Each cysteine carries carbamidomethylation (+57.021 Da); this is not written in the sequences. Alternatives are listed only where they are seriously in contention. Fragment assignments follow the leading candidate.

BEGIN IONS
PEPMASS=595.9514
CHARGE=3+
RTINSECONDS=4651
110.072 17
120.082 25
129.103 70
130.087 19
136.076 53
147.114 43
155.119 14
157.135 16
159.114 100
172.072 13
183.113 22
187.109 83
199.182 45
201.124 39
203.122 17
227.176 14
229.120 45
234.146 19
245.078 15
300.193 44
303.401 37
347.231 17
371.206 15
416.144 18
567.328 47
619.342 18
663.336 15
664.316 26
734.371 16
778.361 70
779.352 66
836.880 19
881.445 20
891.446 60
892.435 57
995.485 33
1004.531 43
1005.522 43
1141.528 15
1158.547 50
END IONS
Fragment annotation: y1 +K at 147.114 | y5 at 619.342 | y6 +D at 734.371 | y7 +F at 881.445 | y8 +N at 995.485 | y9 +Y at 1158.547 | y14^2 at 836.880 | b2 +ID at 229.120 | y1-H2O at 129.103 | y1-NH3 at 130.087 | y9-NH3 at 1141.528 | a2 at 201.124 | internal DENG at 416.144 | Imm-F at 120.082 | Imm-Y at 136.076
Peptide call: IDENGVYNFDKENTK 0.99
Modified residues: none
Calculated mass: 1784.8217 Da
Error: +6.0 ppm
Intensity explained: 35%
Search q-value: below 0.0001

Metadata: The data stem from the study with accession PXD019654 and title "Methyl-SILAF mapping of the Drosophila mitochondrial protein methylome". Sampled organism(s): Drosophila melanogaster. Enzymatic digestion was performed using trypsin. Spectra were acquired by HCD fragmentation.